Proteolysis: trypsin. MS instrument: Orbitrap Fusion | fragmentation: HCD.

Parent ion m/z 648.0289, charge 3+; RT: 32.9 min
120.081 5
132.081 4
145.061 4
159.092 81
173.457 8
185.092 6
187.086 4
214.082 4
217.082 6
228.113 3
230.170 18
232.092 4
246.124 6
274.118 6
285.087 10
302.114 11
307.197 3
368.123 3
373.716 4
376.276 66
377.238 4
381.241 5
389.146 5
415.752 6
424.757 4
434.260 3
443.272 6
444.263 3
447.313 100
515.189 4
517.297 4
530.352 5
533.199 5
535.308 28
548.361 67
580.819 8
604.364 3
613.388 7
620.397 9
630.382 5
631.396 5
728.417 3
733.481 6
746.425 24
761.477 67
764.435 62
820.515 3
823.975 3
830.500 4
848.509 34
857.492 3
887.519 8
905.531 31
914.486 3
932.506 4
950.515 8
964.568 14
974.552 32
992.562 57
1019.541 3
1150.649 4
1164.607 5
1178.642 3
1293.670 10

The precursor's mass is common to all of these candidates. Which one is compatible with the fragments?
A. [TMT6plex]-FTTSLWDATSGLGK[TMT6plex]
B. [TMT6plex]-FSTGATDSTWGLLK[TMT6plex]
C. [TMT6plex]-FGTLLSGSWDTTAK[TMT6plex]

Answer: C ([TMT6plex]-FGTLLSGSWDTTAK[TMT6plex]).

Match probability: 0.99
Peak annotations: 447.313: y2 | 159.092: W immonium | 761.477: b5 | 548.361: y3 | 376.276: y1 | 764.435: y5 | 992.562: b8 | 848.509: b6 | 974.552: b8-H2O | 905.531: b7 | 535.308: b3 | 746.425: y5-H2O | 230.170: cleaved tag | 964.568: a8 | 302.114: internal WD | 1293.670: b10 | 950.515: y6 | 887.519: b7-H2O | 274.118: internal SW | 733.481: a5 | 246.124: internal SW-CO | 217.082: internal DT | 631.396: y4-H2O | 389.146: internal SWD | 530.352: y3-H2O | 630.382: b4-H2O | 120.081: F immonium | 830.500: b6-H2O | 377.238: b1 | 214.082: internal SGS-H2O | 232.092: internal SGS | 145.061: internal SG | 932.506: y6-H2O | 1150.649: a9 | 373.716: y5-H2O²⁺ | 517.297: b3-H2O | 820.515: a6 | 1178.642: b9 | 434.260: b2 | 1019.541: y7-H2O